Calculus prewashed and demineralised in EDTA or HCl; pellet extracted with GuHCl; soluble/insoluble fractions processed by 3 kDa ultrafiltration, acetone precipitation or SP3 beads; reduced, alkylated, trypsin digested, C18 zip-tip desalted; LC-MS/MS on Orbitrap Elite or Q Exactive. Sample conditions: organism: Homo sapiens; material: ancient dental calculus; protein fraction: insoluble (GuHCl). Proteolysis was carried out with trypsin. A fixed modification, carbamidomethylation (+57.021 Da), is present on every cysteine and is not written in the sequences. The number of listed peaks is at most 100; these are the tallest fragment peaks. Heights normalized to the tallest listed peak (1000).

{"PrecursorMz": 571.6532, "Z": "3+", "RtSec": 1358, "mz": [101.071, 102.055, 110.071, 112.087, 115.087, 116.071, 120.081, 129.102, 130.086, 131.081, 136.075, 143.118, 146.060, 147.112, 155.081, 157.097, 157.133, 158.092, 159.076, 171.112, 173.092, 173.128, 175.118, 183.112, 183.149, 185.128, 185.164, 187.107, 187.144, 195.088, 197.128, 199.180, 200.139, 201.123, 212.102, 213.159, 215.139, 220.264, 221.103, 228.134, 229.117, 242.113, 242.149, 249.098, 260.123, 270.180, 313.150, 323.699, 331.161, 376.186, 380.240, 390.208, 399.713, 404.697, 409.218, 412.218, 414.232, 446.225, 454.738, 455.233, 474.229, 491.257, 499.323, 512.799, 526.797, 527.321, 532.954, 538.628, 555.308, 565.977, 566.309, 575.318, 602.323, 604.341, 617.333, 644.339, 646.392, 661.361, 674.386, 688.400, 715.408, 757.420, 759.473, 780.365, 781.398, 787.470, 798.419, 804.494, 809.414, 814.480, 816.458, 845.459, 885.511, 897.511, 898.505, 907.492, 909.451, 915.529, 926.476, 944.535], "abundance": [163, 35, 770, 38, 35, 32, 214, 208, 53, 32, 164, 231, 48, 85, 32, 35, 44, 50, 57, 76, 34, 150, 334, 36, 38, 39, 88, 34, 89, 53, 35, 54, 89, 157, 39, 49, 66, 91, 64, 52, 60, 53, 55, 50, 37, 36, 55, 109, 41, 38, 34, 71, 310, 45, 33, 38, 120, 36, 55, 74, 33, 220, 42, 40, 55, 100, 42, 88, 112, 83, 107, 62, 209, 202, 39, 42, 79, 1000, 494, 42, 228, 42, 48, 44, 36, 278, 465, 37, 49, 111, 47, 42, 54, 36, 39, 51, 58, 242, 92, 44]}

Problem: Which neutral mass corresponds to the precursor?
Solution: Applying (m/z − 1.00728) × 3 yields 1711.938 Da.

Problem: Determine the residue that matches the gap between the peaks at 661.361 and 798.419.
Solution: The spacing comes out at 137.058. That corresponds to histidine (H), residue mass 137.059.

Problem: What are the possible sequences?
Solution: LGKDLFIQHGLTTNR
P(correct): 0.99
Lower-ranked matches: -

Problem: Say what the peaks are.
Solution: 175.118 = y1; 390.208 = y3; 491.257 = y4; 604.341 = y5; 661.361 = y6; 798.419 = y7; 399.713 = y7 2+; 926.476 = y8; 171.112 = b2; 414.232 = b4; 527.321 = b5; 674.386 = b6; 787.470 = b7; 915.529 = b8; 526.797 = b9 2+; 555.308 = b10 2+; 158.092 = y1-NH3; 474.229 = y4-NH3; 644.339 = y6-NH3; 781.398 = y7-NH3; 909.451 = y8-NH3; 454.738 = y8-H2O 2+; 455.233 = y8-NH3 2+; 897.511 = b8-H2O; 898.505 = b8-NH3; 143.118 = a2; 499.323 = a5; 646.392 = a6; 759.473 = a7; 565.977 = precursor-NH3 3+; 187.144 = internal-LT-CO; 195.088 = internal-HG; 197.128 = internal-LT-H2O; 201.123 = internal-DL-CO; 215.139 = internal-LT; 229.117 = internal-DL; 242.149 = internal-IQ; 376.186 = internal-DLF; 409.218 = internal-HGLT; 101.071 = imm. Q; 110.071 = imm. H; 112.087 = imm. R-NH3; 120.081 = imm. F; 566.309 = precursor-NH3 3+ iso1